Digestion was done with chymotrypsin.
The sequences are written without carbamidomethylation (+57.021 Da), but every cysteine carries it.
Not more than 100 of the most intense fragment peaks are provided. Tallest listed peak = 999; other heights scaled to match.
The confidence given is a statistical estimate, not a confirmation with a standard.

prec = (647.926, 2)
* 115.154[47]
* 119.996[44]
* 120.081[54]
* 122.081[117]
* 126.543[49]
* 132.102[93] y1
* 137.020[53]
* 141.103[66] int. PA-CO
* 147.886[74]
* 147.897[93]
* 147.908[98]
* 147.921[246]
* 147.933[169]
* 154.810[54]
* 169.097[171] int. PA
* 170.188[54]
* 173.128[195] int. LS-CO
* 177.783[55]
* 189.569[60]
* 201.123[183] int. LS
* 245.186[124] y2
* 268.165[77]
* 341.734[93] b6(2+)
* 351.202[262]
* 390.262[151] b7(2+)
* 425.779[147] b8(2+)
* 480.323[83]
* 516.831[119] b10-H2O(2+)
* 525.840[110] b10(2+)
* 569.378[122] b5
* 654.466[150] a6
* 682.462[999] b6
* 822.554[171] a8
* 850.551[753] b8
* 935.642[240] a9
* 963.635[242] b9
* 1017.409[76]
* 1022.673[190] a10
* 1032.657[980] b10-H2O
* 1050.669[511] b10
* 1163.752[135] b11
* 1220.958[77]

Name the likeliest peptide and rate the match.
VVRTILPALSLL
Estimated probability: 99%

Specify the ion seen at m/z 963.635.
m/z 963.635 is identified as b9, representing the first 9 residues (VVRTILPAL), charge 1+.

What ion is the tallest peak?
The peak at m/z 682.462 comes from b6, that is, the first 6 residues (VVRTIL), charge 1+.

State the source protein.
Importin subunit alpha-3 (ima-3, Q19969), residues 232 to 243; number of other genes with the same peptide: 1.